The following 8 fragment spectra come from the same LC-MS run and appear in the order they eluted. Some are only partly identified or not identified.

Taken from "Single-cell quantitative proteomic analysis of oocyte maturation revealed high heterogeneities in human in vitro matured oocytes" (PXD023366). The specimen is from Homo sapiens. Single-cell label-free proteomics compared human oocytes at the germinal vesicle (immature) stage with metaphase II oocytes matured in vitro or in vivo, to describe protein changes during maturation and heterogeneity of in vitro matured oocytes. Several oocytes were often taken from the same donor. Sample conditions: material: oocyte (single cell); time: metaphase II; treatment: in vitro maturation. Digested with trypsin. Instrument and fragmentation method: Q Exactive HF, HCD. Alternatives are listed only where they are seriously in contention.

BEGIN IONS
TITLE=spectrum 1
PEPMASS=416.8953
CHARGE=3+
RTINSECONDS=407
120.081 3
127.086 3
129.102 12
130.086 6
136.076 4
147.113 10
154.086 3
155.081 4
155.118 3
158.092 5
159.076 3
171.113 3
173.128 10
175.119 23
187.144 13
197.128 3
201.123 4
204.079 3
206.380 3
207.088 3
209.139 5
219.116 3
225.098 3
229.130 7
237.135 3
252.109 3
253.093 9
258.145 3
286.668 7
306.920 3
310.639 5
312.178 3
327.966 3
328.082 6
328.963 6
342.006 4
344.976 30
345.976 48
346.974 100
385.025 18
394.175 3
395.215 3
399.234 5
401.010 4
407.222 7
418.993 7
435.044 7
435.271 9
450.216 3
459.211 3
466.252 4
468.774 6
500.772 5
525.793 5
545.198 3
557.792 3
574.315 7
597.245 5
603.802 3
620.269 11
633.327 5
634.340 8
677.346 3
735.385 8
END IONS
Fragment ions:
- 175.119: y1 +R
- 435.271: y3 +FL
- 286.668: y4²⁺ +H
- 574.315: y9²⁺
- 159.076: b2 +TG
- 677.346: b6
- 158.092: y1-NH3
- 395.215: y6-NH3²⁺
- 120.081: Imm-F
Best match: TGQRPHHFLR (confidence 0.75)
Measured neutral mass: 1247.664 Da

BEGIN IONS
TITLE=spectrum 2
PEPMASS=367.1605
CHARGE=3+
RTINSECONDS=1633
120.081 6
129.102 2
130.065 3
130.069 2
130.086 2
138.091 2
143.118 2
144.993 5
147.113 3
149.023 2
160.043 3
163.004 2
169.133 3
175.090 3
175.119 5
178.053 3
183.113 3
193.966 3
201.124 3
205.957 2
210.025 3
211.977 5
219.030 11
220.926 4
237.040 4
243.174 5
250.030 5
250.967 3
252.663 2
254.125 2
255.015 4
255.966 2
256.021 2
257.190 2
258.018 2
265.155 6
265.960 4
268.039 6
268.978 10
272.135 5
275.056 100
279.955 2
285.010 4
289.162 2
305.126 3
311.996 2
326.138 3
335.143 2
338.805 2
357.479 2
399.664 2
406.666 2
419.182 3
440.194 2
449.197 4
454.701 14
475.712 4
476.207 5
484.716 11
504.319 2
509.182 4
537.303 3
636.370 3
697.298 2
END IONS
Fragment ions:
- 175.119: y1 +R
- 289.162: y2 +N
- 399.664: y6²⁺
- 449.197: y7²⁺ +V
- 484.716: y8²⁺ +A
- 272.135: y2-NH3
- 440.194: y7-H2O²⁺
- 475.712: y8-H2O²⁺
- 476.207: y8-NH3²⁺
- 175.090: a2
Best match: MAVEGVWNR plus a calcium ion in place of two protons (+37.947 Da), site not determined (confidence 0.40)
Measured neutral mass: 1098.460 Da

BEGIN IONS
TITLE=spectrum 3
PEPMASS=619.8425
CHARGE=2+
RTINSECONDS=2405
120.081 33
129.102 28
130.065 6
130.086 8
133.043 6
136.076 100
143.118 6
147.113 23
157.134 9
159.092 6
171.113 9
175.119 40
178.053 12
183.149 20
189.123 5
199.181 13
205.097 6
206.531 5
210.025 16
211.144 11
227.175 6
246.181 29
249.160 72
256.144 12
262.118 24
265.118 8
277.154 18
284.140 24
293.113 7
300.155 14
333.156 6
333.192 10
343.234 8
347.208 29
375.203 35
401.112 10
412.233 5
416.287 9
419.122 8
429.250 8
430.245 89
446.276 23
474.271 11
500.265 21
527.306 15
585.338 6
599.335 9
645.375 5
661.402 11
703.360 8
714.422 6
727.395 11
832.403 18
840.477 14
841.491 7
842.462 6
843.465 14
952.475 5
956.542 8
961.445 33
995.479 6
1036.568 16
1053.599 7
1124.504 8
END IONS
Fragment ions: none
Best match: no confident match
Measured neutral mass: 1237.670 Da

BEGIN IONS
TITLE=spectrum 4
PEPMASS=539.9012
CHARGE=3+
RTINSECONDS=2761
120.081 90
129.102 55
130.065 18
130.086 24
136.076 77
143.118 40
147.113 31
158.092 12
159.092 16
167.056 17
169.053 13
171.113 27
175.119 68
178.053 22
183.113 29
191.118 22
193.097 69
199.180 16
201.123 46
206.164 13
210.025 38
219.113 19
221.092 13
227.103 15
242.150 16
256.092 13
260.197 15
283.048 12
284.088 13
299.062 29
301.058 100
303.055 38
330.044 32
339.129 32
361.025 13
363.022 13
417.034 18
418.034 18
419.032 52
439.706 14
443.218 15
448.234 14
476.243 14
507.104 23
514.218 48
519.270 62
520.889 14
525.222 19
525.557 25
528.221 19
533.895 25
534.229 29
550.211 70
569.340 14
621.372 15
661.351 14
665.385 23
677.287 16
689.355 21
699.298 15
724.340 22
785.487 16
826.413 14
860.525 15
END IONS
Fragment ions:
- 175.119: y1 +R
- 448.234: y3 +C[Carbamidomethyl]L
- 519.270: y4 +A
- 699.298: y12²⁺
- 221.092: b2 +GY
- 158.092: y1-NH3
- 193.097: a2
- 533.895: precursor-H2O³⁺
- 534.229: precursor-NH3³⁺
- 136.076: Imm-Y
- 159.092: Imm-W
Best match: GYNIWTGGPDAC[Carbamidomethyl]LR with a potassium ion in place of a proton (+37.956 Da); the site is not settled (confidence 0.40)
Measured neutral mass: 1616.682 Da

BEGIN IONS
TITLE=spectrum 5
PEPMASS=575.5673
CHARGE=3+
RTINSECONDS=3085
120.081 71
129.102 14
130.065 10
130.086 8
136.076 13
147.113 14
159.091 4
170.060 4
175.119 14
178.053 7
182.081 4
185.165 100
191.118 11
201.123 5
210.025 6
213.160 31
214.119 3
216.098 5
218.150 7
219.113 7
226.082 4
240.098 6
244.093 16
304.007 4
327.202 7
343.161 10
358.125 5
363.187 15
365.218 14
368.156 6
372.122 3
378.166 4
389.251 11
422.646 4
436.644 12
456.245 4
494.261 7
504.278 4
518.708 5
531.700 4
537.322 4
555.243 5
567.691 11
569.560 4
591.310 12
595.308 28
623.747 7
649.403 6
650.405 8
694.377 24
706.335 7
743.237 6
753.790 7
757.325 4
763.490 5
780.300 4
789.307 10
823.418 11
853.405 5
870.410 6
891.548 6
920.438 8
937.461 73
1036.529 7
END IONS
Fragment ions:
- 175.119: y1 +R
- 389.251: y3 +TL
- 504.278: y4 +D
- 591.310: y5 +S
- 706.335: y6 +D
- 853.405: y7 +F
- 623.747: y10²⁺ +PE[Cation:K]E
- 753.790: y12²⁺ +ME
- 789.307: y13²⁺ +A
- 219.113: b2 +FA
- 780.300: y13-H2O²⁺
- 191.118: a2
- 569.560: precursor-H2O³⁺
- 120.081: Imm-F
Best match: FAMEPEEFDSDTLR, carrying a potassium ion in place of a proton (+37.956 Da) at an undetermined site (confidence 0.75)
Measured neutral mass: 1723.680 Da

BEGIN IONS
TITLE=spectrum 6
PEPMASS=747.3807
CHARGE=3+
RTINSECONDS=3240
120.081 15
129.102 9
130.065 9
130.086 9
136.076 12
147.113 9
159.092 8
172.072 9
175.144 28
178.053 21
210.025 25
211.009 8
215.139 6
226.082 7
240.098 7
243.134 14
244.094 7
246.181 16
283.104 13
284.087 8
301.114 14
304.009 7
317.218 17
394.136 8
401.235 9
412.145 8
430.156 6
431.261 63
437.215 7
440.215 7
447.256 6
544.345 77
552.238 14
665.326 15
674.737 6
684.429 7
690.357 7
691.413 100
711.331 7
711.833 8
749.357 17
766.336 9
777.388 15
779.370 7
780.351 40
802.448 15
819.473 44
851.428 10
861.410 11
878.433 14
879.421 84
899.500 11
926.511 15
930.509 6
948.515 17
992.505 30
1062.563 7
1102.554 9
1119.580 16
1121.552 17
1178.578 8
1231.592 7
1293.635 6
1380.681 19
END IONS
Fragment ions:
- 147.113: y1 +K
- 930.509: y8
- 1293.635: y11 +EFS
- 1062.563: y18²⁺
- 1380.681: b12
- 129.102: y1-H2O
- 130.086: y1-NH3
- 120.081: Imm-F
Best match: DM[Oxidation]IILEKSEFSALRAENEK via the M+1 peak (confidence 0.40)
Measured neutral mass: 2239.120 Da (M+1 peak)

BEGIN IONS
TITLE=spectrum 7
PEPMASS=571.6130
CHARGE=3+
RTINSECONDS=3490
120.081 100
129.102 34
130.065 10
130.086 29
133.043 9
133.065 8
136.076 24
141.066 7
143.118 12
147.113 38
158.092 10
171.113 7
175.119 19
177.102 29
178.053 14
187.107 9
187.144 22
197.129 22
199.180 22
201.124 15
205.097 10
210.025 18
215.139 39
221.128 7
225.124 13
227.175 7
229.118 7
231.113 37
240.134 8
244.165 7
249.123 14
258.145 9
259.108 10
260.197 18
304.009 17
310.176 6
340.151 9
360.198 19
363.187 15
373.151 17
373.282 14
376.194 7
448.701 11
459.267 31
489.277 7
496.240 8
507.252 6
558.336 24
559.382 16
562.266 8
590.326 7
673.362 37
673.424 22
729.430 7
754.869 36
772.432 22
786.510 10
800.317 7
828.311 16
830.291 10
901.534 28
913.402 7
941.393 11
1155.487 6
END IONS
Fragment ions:
- 175.119: y1 +R
- 360.198: y3 +AN
- 459.267: y4 +V
- 558.336: y5 +V
- 673.362: y6 +D
- 772.432: y7 +V
- 754.869: y14²⁺
- 205.097: b2 +GF
- 828.311: b8
- 941.393: b9 +I
- 1155.487: b11 +VD
- 158.092: y1-NH3
- 177.102: a2
- 800.317: a8
- 913.402: a9
- 120.081: Imm-F
Best match: GFGTDEQAIVDVVANR and a sodium ion in place of a proton (+21.982 Da), position not fixed by the fragments (confidence 0.90)
Species: Homo sapiens; Measured neutral mass: 1711.817 Da

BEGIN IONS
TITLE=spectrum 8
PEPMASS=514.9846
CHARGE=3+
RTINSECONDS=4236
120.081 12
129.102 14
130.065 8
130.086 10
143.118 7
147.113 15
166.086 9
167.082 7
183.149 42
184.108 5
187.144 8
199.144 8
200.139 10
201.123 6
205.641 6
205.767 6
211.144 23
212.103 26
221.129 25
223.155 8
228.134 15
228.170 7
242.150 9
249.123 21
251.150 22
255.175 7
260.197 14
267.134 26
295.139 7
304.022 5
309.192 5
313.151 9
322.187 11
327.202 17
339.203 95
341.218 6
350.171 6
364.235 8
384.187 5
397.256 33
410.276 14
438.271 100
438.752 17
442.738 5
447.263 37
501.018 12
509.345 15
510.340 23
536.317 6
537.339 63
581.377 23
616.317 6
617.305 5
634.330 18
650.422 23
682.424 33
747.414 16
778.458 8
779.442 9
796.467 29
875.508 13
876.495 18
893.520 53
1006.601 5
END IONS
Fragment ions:
- 147.113: y1 +K
- 260.197: y2 +L
- 397.256: y3 +H
- 510.340: y4 +L
- 581.377: y5 +A
- 682.424: y6 +T
- 796.467: y7 +N
- 893.520: y8 +P
- 447.263: y8²⁺
- 1006.601: y9 +L
- 211.144: b2 +PL
- 339.203: b3 +Q
- 438.271: b4 +V
- 537.339: b5 +V
- 650.422: b6 +L
- 129.102: y1-H2O
- 130.086: y1-NH3
- 778.458: y7-H2O
- 779.442: y7-NH3
- 875.508: y8-H2O
- 876.495: y8-NH3
- 438.752: y8-NH3²⁺
- 183.149: a2
- 410.276: a4
- 509.345: a5
- 184.108: internal PN-CO
- 199.144: internal VV
- 200.139: internal QV-CO
- 212.103: internal PN
- 223.155: internal LH-CO
- 228.134: internal QV
- 242.150: internal LQ
- 251.150: internal LH
- 295.139: internal PNT-H2O
- 313.151: internal PNT
- 322.187: internal ALH
- 327.202: internal QVV
- 341.218: internal LQV
- 364.235: internal LHL
- 384.187: internal PNTA
- 634.330: internal PNTALH
Best match: PLQVVLPNTALHLK (confidence 0.99)
Modified residues: none; Formula: C72H123N19O18; Precursor mass error: +1.7 ppm; Species: Homo sapiens; Measured neutral mass: 1541.932 Da; Stretches of unproven order: P1-L2